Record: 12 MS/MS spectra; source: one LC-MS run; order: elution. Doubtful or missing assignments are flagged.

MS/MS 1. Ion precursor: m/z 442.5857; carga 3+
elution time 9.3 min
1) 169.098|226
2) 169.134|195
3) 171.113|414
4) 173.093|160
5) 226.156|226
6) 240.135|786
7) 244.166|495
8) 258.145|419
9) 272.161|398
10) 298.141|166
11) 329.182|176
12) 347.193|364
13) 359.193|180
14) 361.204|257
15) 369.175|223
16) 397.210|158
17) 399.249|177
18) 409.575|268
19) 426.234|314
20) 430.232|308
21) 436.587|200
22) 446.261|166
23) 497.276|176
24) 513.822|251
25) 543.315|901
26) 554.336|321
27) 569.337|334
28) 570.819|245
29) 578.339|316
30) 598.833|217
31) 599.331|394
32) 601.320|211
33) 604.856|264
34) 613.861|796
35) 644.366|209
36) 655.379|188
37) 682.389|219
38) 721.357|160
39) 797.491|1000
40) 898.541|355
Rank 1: no peptide assigned
Measured neutral mass: 1324.735 Da

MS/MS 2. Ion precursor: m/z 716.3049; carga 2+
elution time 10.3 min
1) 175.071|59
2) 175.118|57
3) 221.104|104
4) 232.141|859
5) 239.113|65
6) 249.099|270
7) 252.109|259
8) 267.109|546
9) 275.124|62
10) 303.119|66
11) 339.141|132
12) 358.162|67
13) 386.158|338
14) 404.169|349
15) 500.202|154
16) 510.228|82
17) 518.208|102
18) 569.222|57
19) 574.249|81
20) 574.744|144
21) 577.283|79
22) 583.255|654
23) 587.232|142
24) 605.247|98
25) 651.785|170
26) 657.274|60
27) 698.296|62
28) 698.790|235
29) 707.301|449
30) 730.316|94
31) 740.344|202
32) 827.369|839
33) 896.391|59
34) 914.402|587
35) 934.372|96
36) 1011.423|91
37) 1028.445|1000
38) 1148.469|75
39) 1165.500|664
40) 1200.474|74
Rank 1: EHHNSPGYYDGR, probability 75%
Measured neutral mass: 1430.595 Da
Ions assigned:
y(1) +R: 175.118
y(2) +G: 232.141
y(4) +YD: 510.228
y(6) +GY: 730.316
y(7) +P: 827.369
y(8) +S: 914.402
y(9) +N: 1028.445
y(10) +H: 1165.500
y(10)²⁺: 583.255
y(11)²⁺ +H: 651.785
b(2) +EH: 267.109
b(3) +H: 404.169
b(4) +N: 518.208
b(5) +S: 605.247
b(10): 1200.474
y(8)-H2O: 896.391
y(9)-NH3: 1011.423
y(10)-NH3: 1148.469
y(10)-H2O²⁺: 574.249
y(10)-NH3²⁺: 574.744
b(2)-H2O: 249.099
b(3)-H2O: 386.158
b(4)-H2O: 500.202
b(5)-H2O: 587.232
a(2): 239.113
prec-H2O²⁺: 707.301
int. HN: 252.109
int. HH: 275.124
int. HNS: 339.141

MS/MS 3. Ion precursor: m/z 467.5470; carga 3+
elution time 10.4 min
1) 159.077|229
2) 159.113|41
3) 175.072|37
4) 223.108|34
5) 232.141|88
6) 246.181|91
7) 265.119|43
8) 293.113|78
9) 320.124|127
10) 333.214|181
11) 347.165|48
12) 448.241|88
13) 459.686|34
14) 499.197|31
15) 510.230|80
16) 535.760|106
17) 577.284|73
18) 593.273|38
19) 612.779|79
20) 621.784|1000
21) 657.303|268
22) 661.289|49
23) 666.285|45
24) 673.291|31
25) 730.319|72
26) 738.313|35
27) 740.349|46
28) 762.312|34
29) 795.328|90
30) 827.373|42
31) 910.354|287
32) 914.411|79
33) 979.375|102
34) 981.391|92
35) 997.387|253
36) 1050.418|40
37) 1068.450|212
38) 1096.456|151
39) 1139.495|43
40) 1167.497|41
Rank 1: ENNKSPGYYDGR isolated at M+1, probability 90%
Explained intensity: 11%
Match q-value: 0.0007
Measured neutral mass: 1399.619 Da (M+1 peak)
Ions assigned:
y(2) +GR: 232.141
y(3) +D: 347.165
y(4) +Y: 510.230
y(5) +Y: 673.291
y(6) +G: 730.319
y(7) +P: 827.373
y(8) +S: 914.411
y(10)-NH3: 1139.495

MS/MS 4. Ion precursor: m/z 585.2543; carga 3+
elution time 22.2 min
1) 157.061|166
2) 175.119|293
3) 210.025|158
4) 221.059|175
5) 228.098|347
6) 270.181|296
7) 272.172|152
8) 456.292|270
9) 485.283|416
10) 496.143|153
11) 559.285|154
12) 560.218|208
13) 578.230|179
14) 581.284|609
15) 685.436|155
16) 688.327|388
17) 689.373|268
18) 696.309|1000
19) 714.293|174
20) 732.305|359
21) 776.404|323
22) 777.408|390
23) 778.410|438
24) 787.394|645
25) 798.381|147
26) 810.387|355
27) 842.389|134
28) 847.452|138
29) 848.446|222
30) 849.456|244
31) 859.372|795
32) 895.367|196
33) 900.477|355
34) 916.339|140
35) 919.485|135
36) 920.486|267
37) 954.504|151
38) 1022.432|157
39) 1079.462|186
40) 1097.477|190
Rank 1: EHHSSPGYYDGRYW, probability 90%
Explained intensity: 33%
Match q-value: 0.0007
Protein match: Ribulose bisphosphate carboxylase small subunit (Q8SAQ3)
Protein positions: 13-26
Measured neutral mass: 1752.741 Da
Ions assigned:
y(4): 581.284
y(5) +D: 696.309
y(6) +Y: 859.372
y(7) +Y: 1022.432
y(8) +G: 1079.462
b(5): 578.230
b(7) +PG: 732.305
b(8) +Y: 895.367
b(5)-H2O: 560.218
b(7)-H2O: 714.293

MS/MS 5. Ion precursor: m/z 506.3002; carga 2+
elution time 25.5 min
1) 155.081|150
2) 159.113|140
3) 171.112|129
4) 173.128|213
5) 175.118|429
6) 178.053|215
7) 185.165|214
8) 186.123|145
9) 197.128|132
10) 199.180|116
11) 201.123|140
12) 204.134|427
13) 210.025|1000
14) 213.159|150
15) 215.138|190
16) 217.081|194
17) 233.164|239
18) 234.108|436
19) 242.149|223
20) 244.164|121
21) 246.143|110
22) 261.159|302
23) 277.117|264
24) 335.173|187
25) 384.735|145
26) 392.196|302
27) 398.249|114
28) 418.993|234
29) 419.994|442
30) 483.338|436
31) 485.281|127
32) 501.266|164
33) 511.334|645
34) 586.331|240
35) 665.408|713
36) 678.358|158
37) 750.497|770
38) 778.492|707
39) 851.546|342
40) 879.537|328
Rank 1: RLGALPGLTN, probability 99%
Explained intensity: 43%
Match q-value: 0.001
Protein match: Small ribosomal subunit protein uS4c (rps4, Q3C1H5)
Protein positions: 14-23
Measured neutral mass: 1010.586 Da
Ions assigned:
y(2) +TN: 234.108
y(5) +PGL: 501.266
b(4): 398.249
b(5) +L: 511.334
b(7) +PG: 665.408
b(8) +L: 778.492
b(9) +T: 879.537
y(2)-NH3: 217.081
a(5): 483.338
a(8): 750.497
a(9): 851.546
int. LGA: 242.149

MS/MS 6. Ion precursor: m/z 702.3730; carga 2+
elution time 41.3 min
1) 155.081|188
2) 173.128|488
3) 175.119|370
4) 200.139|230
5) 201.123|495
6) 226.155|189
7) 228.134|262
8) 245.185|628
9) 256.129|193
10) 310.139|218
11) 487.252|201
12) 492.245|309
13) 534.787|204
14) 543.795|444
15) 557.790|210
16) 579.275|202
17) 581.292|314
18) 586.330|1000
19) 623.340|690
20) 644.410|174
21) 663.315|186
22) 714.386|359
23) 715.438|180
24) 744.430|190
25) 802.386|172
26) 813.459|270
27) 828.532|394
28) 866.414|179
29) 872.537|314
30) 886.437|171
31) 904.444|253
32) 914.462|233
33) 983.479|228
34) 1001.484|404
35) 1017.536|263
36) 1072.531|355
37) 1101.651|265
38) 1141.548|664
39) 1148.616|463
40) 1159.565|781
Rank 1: TGPPDIKDTFSLL, probability 80%
Measured neutral mass: 1402.731 Da
Ions assigned:
y(2) +LL: 245.185
y(10): 1148.616
y(11)²⁺ +P: 623.340
b(3) +TGP: 256.129
b(6) +PDI: 581.292
b(10): 1072.531
b(11) +S: 1159.565
b(11)-H2O: 1141.548
a(3): 228.134
int. PPD: 310.139
int. KDTF: 492.245

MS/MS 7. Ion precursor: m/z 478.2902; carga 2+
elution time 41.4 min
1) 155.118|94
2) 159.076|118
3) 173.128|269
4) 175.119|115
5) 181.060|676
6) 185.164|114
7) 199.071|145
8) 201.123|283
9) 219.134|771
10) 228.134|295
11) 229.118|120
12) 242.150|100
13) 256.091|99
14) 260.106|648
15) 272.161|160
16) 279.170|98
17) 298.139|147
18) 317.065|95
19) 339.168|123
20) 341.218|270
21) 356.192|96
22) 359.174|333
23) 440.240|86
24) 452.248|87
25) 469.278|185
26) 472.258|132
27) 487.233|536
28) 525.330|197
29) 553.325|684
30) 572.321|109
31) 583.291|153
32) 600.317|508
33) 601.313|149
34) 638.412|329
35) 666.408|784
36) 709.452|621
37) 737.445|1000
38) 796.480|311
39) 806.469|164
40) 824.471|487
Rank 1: RPWILASL, probability 99%
Explained intensity: 50%
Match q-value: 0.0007
Measured neutral mass: 954.566 Da
Ions assigned:
y(2) +SL: 219.134
b(3) +RPW: 440.240
b(4) +I: 553.325
b(5) +L: 666.408
b(6) +A: 737.445
b(7) +S: 824.471
y(2)-H2O: 201.123
y(3)-H2O: 272.161
b(7)-H2O: 806.469
a(4): 525.330
a(5): 638.412
a(6): 709.452
a(7): 796.480

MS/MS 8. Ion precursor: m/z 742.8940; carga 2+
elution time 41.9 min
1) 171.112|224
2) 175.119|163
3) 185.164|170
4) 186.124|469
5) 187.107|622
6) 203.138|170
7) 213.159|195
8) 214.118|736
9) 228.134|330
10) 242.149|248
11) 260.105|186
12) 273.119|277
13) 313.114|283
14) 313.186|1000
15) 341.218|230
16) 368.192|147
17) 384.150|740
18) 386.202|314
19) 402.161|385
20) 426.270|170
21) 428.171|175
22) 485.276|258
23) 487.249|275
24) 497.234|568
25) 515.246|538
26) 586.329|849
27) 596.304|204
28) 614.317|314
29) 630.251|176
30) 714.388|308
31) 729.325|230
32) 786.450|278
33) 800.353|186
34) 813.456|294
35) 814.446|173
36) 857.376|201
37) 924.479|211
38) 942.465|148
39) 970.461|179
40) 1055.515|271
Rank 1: NVVLPTGGDAMVAGLA, probability 90%
Explained intensity: 30%
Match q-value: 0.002
Measured neutral mass: 1483.773 Da
Ions assigned:
y(2) +LA: 203.138
b(2) +NV: 214.118
b(3) +V: 313.186
b(4) +L: 426.270
b(10): 924.479
b(11) +M: 1055.515
y(3)-H2O: 242.149
a(2): 186.124
int. VAG: 228.134
int. VAGL: 341.218

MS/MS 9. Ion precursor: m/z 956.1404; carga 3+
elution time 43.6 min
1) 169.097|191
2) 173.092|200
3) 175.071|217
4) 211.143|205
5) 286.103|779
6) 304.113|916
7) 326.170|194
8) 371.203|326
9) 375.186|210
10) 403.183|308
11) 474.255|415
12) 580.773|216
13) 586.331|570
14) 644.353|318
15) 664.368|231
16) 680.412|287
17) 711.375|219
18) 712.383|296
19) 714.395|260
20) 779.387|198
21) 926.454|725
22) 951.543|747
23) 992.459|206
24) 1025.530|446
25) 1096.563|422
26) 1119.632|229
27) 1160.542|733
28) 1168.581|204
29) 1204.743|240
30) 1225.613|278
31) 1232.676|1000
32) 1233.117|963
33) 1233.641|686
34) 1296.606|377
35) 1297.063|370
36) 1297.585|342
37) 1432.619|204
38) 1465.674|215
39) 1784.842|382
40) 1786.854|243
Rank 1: SSEVPLVGNKAPDFEAEAVFDQEFIK, probability 90%
Explained intensity: 38%
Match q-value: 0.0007
Measured neutral mass: 2865.399 Da
Ions assigned:
y(5): 664.368
y(6) +D: 779.387
y(7) +F: 926.454
y(8) +V: 1025.530
y(9) +A: 1096.563
y(10) +E: 1225.613
y(15): 1784.842
b(2) +SS: 175.071
b(3) +E: 304.113
b(4) +V: 403.183
b(7) +PLV: 712.383
b(3)-H2O: 286.103
a(4): 375.186
int. EVP: 326.170
int. GNKA: 371.203

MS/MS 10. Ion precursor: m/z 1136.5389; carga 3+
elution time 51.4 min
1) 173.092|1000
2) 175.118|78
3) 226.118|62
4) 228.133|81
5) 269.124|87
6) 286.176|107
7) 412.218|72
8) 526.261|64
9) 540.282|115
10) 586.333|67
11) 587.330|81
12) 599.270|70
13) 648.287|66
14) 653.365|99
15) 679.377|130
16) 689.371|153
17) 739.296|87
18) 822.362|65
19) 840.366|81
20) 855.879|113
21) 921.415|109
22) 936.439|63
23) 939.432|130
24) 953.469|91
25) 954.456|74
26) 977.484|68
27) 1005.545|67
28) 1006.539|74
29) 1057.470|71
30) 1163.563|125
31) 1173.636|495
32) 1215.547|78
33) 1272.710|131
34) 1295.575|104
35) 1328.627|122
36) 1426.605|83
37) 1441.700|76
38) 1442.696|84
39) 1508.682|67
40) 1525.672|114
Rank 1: MGGTTQYTVNNQMVNATLMNIADNPTNVQLPG, probability 90%
Explained intensity: 41%
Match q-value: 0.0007
Measured neutral mass: 3406.595 Da
Ions assigned:
y(2) +PG: 173.092
y(3) +L: 286.176
b(7): 739.296
b(8) +T: 840.366
b(9) +V: 939.432
b(12) +NNQ: 1295.575
b(13) +M: 1426.605
b(14) +V: 1525.672
b(9)-H2O: 921.415
int. PTNV: 412.218
int. PTNVQL: 653.365

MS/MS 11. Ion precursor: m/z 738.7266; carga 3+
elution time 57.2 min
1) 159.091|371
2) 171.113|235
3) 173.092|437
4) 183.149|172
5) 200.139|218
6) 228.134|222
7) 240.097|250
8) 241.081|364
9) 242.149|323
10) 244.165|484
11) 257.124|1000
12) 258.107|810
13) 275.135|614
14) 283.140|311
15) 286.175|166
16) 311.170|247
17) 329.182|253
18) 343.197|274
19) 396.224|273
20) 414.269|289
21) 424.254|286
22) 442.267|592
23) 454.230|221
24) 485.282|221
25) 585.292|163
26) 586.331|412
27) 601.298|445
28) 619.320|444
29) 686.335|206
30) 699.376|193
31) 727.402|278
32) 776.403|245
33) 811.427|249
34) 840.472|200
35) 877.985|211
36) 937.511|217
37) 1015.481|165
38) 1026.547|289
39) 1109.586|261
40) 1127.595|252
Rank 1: TAIGVLGDLADTLGSNAGSLIQQ, probability 90%
Explained intensity: 51%
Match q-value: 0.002
Measured neutral mass: 2213.158 Da
Ions assigned:
y(2) +QQ: 275.135
b(2) +TA: 173.092
b(3) +I: 286.175
b(4) +G: 343.197
b(5) +V: 442.267
b(8) +LGD: 727.402
b(9) +L: 840.472
b(11) +AD: 1026.547
b(12) +T: 1127.595
y(2)-H2O: 257.124
y(2)-NH3: 258.107
y(7)-NH3: 699.376
b(5)-H2O: 424.254
b(12)-H2O: 1109.586
a(5): 414.269
int. AIG: 242.149
int. AGSL: 329.182

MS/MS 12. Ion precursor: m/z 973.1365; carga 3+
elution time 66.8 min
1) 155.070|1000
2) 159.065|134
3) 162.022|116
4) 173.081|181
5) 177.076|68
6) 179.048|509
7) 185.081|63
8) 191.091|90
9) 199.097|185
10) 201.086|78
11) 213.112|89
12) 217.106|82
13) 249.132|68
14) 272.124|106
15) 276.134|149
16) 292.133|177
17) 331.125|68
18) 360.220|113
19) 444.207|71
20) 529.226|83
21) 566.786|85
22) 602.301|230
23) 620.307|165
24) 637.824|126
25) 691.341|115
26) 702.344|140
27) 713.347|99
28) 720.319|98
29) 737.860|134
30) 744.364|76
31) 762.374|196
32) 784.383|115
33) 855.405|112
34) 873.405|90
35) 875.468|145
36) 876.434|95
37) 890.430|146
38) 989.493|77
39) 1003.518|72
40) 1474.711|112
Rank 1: FQSSAVAALQEAAEAYLVGLFEDTNLC[+57.0215], probability 90%
Explained intensity: 37%
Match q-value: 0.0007
Measured neutral mass: 2916.388 Da
Ions assigned:
y(1) +C[+57.0215]: 179.048
y(2) +L: 292.133
b(2) +FQ: 276.134
b(6): 620.307
b(7) +A: 691.341
b(8) +A: 762.374
b(9) +L: 875.468
b(10) +Q: 1003.518
b(15): 1474.711
b(6)-H2O: 602.301
b(8)-H2O: 744.364
int. EAA: 272.124
int. DTN: 331.125
int. DTNL: 444.207

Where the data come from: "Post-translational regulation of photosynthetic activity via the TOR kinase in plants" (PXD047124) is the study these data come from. Biological source: Nicotiana benthamiana. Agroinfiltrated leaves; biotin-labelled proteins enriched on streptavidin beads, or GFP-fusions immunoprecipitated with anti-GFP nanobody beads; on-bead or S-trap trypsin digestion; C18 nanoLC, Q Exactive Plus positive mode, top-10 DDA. Sample conditions: material: leaf; treatment: AZD-8055 (TOR inhibitor); dose: 10 µM. Proteins were cut into peptides with trypsin. Fragmentation: HCD.